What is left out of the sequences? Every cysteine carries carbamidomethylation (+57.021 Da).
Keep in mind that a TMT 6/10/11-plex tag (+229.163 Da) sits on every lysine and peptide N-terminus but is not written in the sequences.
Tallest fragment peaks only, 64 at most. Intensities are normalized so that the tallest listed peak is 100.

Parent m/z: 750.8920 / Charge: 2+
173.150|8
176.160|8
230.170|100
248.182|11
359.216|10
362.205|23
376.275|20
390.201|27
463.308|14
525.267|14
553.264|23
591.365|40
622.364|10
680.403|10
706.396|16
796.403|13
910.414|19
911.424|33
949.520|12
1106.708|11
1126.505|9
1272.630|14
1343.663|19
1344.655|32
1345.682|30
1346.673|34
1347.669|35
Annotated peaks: 230.17 cleaved tag; 591.37 y4; 390.20 b1; 362.21 a1; 553.26 b2; 376.28 y1; 910.41 b5; 706.40 y5; 463.31 y2; 525.27 a2
Putative peptide: CYLEDGASK (very strong, 99%)
Molecular formula: C59[13C]8H107N13[15N]2O21S; From protein: Neuronal growth regulator 1 (NEGR1, Q7Z3B1); Residues: 60-68; Species: Homo sapiens; Precursor neutral mass: 1499.769 Da; Stretches of unproven order: L3-E4, G6-A7

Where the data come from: Sampled organism(s): Homo sapiens. Sample details: material: vitreous humor. Enzyme used for proteolysis: trypsin. Mass spectrometer Orbitrap Exploris 480, fragmentation HCD.